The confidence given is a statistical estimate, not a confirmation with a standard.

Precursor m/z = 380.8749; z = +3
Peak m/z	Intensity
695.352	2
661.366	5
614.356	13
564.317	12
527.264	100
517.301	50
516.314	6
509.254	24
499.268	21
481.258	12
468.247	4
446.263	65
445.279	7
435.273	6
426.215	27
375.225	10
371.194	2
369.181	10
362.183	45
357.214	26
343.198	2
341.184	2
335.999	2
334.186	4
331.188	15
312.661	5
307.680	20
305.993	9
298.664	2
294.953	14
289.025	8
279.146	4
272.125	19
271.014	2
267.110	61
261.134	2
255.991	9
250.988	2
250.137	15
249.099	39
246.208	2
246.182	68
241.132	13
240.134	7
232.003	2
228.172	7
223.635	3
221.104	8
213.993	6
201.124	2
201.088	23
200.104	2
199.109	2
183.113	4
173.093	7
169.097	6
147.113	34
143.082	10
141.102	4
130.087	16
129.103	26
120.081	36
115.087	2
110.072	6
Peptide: EHLFPAAQ[+0.9840]VK [0.99]
Modified residues: deamidation on Q8
Elemental formula: C53H81N13O15
Intensity explained: 79%
Backbone bonds with an ion: 7 of 9
Protein's organism: Homo sapiens
Measured neutral mass: 1139.603 Da
Labelled peaks: 110.07 = immonium H; 115.09 = internal AA-CO; 120.08 = immonium F; 129.10 = y_1-H2O; 130.09 = y_1-NH3; 141.10 = internal PA-CO; 143.08 = internal AA; 147.11 = y_1; 169.10 = internal PA; 173.09 = internal AQ[+0.9840]-CO; 201.09 = internal AQ[+0.9840]; 223.64 = y_4^2+; 228.17 = y_2-H2O; 240.13 = internal PAA; 246.18 = y_2; 249.10 = b_2-H2O; 267.11 = b_2; 272.13 = internal AAQ[+0.9840]; 307.68 = y_6^2+; 312.66 = b_5^2+; 357.21 = y_3-H2O; 362.18 = b_3-H2O; 369.18 = internal PAAQ[+0.9840]; 371.19 = internal AAQ[+0.9840]V; 375.23 = y_3; 446.26 = y_4; 468.25 = internal PAAQ[+0.9840]V; 499.27 = a_4; 509.25 = b_4-H2O; 517.30 = y_5; 527.26 = b_4; 614.36 = y_6; 695.35 = b_6

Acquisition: The sample was obtained from Homo sapiens. For digestion, trypsin was used. Fragmentation mode: HCD.